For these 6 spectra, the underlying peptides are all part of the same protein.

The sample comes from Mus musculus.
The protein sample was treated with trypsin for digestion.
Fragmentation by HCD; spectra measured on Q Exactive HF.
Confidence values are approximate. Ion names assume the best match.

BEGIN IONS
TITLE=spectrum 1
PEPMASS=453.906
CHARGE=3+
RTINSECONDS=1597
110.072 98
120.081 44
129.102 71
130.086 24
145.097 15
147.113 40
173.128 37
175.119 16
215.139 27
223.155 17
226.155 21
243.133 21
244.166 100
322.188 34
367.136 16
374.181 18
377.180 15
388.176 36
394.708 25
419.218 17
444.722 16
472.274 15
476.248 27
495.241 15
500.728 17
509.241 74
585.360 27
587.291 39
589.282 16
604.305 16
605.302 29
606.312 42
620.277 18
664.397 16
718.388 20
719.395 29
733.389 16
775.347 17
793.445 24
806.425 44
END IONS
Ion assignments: 147.113 -> y1, 244.166 -> y2, 472.274 -> y4, 585.360 -> y5, 367.136 -> b3, 775.347 -> b7, 388.176 -> b7++, 444.722 -> b8++, 509.241 -> b9++, 129.102 -> y1-H2O, 130.086 -> y1-NH3, 226.155 -> y2-H2O, 620.277 -> b6-H2O, 500.728 -> b9-NH3++, 215.139 -> int. LE-CO, 243.133 -> int. LE, 322.188 -> int. AHL, 110.072 -> Imm-H
Peptide: NDHISAHLEVPK, very high, 99%

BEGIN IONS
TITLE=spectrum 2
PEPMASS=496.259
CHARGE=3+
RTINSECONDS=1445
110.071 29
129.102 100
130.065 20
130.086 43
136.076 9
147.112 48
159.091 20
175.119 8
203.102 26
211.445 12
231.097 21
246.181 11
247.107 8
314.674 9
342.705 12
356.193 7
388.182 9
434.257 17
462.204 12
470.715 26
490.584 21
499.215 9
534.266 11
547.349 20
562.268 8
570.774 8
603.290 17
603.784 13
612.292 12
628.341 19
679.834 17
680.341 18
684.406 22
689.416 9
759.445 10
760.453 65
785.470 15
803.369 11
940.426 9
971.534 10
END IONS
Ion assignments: 147.112 -> y1, 246.181 -> y2, 434.257 -> y4, 547.349 -> y5, 684.406 -> y6, 342.705 -> y6++, 971.534 -> y8, 679.834 -> y12++, 388.182 -> b4, 803.369 -> b7, 940.426 -> b8, 470.715 -> b8++, 570.774 -> b10++, 129.102 -> y1-H2O, 130.086 -> y1-NH3, 499.215 -> b5-NH3, 462.204 -> b8-NH3++, 562.268 -> b10-NH3++, 612.292 -> b11-H2O++, 490.584 -> precursor-NH3+++, 110.071 -> Imm-H, 159.091 -> Imm-W, 680.341 -> y12++ 13C
Peptide: KGSDQWTHISTVK, very high, 99%

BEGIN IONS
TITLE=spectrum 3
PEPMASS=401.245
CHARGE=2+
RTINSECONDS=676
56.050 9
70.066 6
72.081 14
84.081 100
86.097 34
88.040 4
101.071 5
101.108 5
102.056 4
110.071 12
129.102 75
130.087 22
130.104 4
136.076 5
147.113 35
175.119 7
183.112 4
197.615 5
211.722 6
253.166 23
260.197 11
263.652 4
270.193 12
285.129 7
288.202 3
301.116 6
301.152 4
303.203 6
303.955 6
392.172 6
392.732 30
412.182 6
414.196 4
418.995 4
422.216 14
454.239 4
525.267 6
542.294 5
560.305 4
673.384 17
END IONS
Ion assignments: 147.113 -> y1, 260.197 -> y2, 673.384 -> y6, 301.152 -> b3, 542.294 -> b5, 129.102 -> y1-H2O, 130.087 -> y1-NH3, 412.182 -> b4-NH3, 525.267 -> b5-NH3, 101.108 -> a1, 392.732 -> precursor-NH3++, 301.116 -> int. GDQ, 414.196 -> int. GDQI, 84.081 -> Imm-K-NH3, 86.097 -> Imm-L/I, 88.040 -> Imm-D, 101.071 -> Imm-Q, 130.104 -> y1-H2O 13C
Peptide: KGDQILK, very high, 99%

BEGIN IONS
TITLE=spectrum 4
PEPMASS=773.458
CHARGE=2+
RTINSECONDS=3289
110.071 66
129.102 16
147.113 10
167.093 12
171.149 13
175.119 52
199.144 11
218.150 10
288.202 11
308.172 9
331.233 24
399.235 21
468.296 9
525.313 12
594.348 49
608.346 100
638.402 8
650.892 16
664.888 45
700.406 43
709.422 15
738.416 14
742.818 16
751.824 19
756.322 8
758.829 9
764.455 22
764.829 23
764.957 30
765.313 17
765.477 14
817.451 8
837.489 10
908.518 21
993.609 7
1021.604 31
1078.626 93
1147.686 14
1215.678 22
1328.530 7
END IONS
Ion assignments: 147.113 -> y1, 218.150 -> y2, 331.233 -> y3, 468.296 -> y4, 525.313 -> y5, 638.402 -> y6, 1147.686 -> y11, 399.235 -> b3, 738.416 -> b6, 837.489 -> b7, 908.518 -> b8, 1021.604 -> b9, 1078.626 -> b10, 1215.678 -> b11, 608.346 -> b11++, 664.888 -> b12++, 700.406 -> b13++, 129.102 -> y1-H2O, 993.609 -> a9, 764.455 -> precursor-H2O++, 308.172 -> int. LGH, 110.071 -> Imm-H, 764.957 -> precursor-H2O++ 13C
Peptide: RIEPLEVALGHLAK, very high, 99%

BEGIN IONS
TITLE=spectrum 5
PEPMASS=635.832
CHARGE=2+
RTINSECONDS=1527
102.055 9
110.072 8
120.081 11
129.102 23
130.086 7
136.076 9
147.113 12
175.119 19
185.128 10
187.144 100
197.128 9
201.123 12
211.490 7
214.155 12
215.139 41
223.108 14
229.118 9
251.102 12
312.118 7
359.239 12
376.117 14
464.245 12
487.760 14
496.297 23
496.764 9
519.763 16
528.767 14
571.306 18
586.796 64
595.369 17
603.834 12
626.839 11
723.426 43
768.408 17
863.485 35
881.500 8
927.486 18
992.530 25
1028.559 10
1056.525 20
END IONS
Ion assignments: 175.119 -> y1, 359.239 -> y3, 496.297 -> y4, 595.369 -> y5, 723.426 -> y7, 927.486 -> y9, 464.245 -> y9++, 1056.525 -> y10, 528.767 -> y10++, 215.139 -> b2, 863.485 -> y9-CH4SO, 992.530 -> y10-CH4SO, 496.764 -> y10-CH4SO++, 519.763 -> y10-H2O++, 197.128 -> b2-H2O, 187.144 -> a2, 603.834 -> precursor-CH4SO++, 185.128 -> int. AL, 102.055 -> Imm-E, 110.072 -> Imm-H
Peptide: TLEGM[Oxidation]GAVHALR, very high, 99%

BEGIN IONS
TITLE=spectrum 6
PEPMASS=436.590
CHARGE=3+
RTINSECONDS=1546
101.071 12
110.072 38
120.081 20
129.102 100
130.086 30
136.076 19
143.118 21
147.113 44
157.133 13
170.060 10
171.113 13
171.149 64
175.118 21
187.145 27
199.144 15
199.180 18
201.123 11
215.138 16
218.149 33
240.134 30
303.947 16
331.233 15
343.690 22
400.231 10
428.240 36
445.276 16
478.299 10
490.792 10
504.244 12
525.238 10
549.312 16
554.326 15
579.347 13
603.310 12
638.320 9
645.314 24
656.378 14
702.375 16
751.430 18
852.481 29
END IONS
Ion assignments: 147.113 -> y1, 218.149 -> y2, 331.233 -> y3, 478.299 -> y4, 579.347 -> y5, 751.430 -> y7, 852.481 -> y8, 490.792 -> y9++, 199.144 -> b2, 129.102 -> y1-H2O, 130.086 -> y1-NH3, 201.123 -> y2-NH3, 171.149 -> a2, 120.081 -> Imm-F
Peptide: VVEKTTATFIAK, very high, 99%

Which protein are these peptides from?
Titin (Ttn, A2ASS6).